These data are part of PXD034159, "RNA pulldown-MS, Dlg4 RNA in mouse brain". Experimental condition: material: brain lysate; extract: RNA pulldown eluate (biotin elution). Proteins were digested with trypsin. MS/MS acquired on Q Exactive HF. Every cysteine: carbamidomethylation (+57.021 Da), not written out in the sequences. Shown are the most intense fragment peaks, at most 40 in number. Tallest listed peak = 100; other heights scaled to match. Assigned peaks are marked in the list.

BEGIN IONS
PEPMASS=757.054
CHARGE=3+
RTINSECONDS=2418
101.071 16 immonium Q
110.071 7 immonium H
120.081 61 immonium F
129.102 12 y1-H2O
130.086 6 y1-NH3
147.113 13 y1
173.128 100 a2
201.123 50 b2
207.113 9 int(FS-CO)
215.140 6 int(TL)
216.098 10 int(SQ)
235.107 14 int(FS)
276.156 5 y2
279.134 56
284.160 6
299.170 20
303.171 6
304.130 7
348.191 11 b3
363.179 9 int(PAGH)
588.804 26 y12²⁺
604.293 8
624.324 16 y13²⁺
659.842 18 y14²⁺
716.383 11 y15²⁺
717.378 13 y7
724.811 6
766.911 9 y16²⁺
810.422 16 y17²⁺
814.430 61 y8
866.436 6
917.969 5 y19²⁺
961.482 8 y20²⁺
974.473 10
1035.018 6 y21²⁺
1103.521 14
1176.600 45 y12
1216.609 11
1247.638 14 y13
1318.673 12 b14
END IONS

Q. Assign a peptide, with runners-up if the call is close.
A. SIFSSQSTLAAPAGHPPTSGVEK
Match confidence: firm, 99%
Likely also present: IGQLEEQLEQEAK (2+, m/z 757.89): b3 (299.170), y5 (604.293), y8 (974.473), y9 (1103.521), y10 (1216.609)